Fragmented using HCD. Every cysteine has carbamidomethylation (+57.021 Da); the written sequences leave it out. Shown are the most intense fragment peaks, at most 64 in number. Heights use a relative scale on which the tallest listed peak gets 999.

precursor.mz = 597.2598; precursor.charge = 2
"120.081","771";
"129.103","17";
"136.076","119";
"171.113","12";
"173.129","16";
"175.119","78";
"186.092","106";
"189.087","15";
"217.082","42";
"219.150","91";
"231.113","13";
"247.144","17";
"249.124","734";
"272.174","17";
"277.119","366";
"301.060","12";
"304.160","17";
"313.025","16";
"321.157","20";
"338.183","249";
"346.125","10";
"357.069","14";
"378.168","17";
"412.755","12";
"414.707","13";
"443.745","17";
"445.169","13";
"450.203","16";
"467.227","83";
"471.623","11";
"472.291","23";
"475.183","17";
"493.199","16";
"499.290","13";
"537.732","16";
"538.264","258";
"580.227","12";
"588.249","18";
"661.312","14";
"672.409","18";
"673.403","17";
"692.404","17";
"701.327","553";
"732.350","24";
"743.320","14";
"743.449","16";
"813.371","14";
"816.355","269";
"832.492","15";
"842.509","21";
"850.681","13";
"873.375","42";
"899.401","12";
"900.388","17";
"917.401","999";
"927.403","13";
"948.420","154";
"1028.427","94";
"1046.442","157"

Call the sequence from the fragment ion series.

Given a precursor m/z of 597.2598 and a charge of 2+, the neutral mass equals 1192.505 Da.

Series: y; read from: C-terminus; start: water plus a proton (19.018):
y1 175.119: +156.101 = R
y2 338.183: +163.064 = Y
y3 467.227: +129.044 = E
y4 538.264: +71.037 = A
y5 701.327: +163.063 = Y
y6 816.355: +115.028 = D
y7 917.401: +101.046 = T
y8 1046.442: +129.041 = E
Whole peptide (MH+) minus the last y ion: 147.07 = F

b series read N-terminus first; origin at a proton (1.007):
b2 277.119: +276.112 = a gap, perhaps E + F
b3 378.168: +101.049 = T
b4 493.199: +115.031 = D

The peptide comes out as FETDYAEYR, calculated mass 1192.504 Da.

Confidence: 99%
Identified fragments:
120.08,F immonium
136.08,Y immonium
175.12,y1
189.09,int. TD-CO
217.08,int. TD
249.12,a2
277.12,b2
321.16,y2-NH3
338.18,y2
346.13,int. ETD
378.17,b3
450.20,y3-NH3
467.23,y3
475.18,b4-H2O
493.20,b4
538.26,y4
588.25,parent-H2O^2+
701.33,y5
816.36,y6
899.40,y7-H2O
917.40,y7
1028.43,y8-H2O
1046.44,y8